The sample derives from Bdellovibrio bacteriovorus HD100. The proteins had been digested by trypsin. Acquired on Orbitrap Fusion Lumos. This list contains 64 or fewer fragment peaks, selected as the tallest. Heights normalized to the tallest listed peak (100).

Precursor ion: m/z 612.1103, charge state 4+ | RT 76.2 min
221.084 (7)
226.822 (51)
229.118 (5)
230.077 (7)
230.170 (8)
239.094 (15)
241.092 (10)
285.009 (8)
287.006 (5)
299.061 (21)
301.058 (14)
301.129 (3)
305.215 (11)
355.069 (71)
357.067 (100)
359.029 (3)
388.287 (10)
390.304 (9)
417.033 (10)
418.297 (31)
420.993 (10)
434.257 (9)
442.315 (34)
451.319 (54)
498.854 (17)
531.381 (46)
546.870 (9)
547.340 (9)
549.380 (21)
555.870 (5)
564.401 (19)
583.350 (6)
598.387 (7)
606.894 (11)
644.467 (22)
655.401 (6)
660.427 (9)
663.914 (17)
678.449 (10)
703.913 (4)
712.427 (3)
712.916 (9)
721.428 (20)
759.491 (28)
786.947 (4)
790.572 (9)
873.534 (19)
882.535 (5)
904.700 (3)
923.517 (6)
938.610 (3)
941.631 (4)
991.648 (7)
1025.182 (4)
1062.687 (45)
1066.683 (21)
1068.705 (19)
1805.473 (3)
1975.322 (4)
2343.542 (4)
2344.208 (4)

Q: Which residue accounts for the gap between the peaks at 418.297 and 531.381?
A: The peaks are 113.084 apart, matching leucine or isoleucine (L/I) with residue mass 113.084.

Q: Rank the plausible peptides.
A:
1) [TMTpro]-ILLDNMDNDTLK[TMTpro]K[TMTpro] - very high

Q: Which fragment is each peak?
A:
451.319  y1
442.315  y2^2
498.854  y3^2
549.380  y4^2
606.894  y5^2
663.914  y6^2
721.428  y7^2
786.947  y8^2
418.297  b1
531.381  b2
644.467  b3
759.491  b4
873.534  b5
655.401  y6-NH3^2
712.427  y7-H2O^2
712.916  y7-NH3^2
390.304  a1
305.215  intact tag